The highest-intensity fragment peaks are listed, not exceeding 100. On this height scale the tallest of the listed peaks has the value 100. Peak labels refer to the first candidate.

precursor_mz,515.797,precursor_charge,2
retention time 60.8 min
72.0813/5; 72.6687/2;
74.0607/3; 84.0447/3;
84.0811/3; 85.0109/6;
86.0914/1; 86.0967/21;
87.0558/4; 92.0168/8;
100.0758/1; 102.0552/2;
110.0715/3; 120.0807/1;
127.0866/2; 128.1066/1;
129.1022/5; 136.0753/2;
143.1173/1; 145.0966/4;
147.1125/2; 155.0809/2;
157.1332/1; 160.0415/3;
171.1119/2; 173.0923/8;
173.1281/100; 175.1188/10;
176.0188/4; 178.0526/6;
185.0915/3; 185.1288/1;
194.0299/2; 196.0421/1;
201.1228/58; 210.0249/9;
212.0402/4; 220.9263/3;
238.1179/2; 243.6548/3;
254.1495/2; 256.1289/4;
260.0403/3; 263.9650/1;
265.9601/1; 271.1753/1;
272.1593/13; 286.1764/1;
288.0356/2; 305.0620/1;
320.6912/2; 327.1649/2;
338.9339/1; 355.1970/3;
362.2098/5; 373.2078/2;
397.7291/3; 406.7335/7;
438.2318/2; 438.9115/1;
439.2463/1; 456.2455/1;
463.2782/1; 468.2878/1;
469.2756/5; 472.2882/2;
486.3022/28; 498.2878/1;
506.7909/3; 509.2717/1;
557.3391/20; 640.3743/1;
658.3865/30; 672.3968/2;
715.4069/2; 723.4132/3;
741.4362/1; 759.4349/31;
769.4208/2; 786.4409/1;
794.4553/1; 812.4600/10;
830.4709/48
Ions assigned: 175.1188 = y1, 486.3022 = y4, 557.3391 = y5, 658.3865 = y6, 759.4349 = y7, 830.4709 = y8, 201.1228 = b2, 272.1593 = b3, 373.2078 = b4, 271.1753 = y2-NH3, 468.2878 = y4-H2O, 469.2756 = y4-NH3, 640.3743 = y6-H2O, 320.6912 = y6-H2O²⁺, 812.4600 = y8-H2O, 406.7335 = y8-H2O²⁺, 463.2782 = y9-H2O²⁺, 254.1495 = b3-H2O, 355.1970 = b4-H2O, 456.2455 = b5-H2O, 173.1281 = a2, 506.7909 = p-H2O²⁺, 145.0966 = internal-AT-CO, 155.0809 = internal-AT-H2O, 157.1332 = internal-LA-CO, 173.0923 = internal-AT, 185.1288 = internal-LA, 286.1764 = internal-LAT, 74.0607 = immonium T, 86.0967 = immonium L/I
Suggested sequence: SLATTAPTIR [99%]
Modified residues: none
Share of listed intensity explained: 75%
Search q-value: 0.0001
Protein match: Transcription initiation factor TFIID subunit 8 (Taf8, Q9VWY6)
Position in protein: 307-316
Organism: Drosophila melanogaster

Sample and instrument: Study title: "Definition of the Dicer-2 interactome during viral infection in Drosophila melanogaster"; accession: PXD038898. Sample source (organism): Drosophila melanogaster. Conditions of this sample: material: whole adult flies; extract: anti-GFP immunoprecipitate. The proteins underwent trypsin digestion. Spectrometer: Q Exactive.